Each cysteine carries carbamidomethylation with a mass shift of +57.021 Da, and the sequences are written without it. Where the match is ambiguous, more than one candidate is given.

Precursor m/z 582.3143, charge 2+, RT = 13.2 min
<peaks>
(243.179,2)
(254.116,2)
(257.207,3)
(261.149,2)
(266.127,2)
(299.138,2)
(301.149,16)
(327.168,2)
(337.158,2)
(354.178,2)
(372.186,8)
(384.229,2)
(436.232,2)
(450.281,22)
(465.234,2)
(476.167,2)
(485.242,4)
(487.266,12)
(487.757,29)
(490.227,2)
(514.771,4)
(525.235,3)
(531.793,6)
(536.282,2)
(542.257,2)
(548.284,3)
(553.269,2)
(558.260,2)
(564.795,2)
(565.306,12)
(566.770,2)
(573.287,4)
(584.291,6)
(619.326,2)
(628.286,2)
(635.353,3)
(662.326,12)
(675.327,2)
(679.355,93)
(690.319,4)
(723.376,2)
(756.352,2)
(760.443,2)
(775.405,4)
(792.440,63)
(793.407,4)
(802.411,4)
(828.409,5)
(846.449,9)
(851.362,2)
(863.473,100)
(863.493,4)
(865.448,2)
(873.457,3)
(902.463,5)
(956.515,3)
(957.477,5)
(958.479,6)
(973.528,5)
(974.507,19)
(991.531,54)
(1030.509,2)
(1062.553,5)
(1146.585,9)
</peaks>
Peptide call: TAQAINDFKR, 99%
Error: +3.9 ppm
Matched intensity: 79%
Bonds covered: 7 of 9
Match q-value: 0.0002
Observed mass: 1162.614 Da
Assignments:
y7: 863.473
y5: 679.355
y6: 792.440
y8: 991.531
y8-NH3(2+): 487.757
y3: 450.281
y8-NH3: 974.507
b3: 301.149
y5-NH3: 662.326
y8-H2O(2+): 487.266
y4: 565.306
y7-NH3: 846.449
b4: 372.186
y9(2+): 531.793
y9: 1062.553
y8-H2O: 973.528
y6-NH3: 775.405
y4-NH3: 548.284
internal-INDF: 490.227
b4-H2O: 354.178

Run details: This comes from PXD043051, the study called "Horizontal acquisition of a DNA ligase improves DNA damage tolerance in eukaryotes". The sample was taken from Adineta vaga. The sample: material: whole animal soluble protein extract. The digestion used trypsin. Spectra from timsTOF Pro.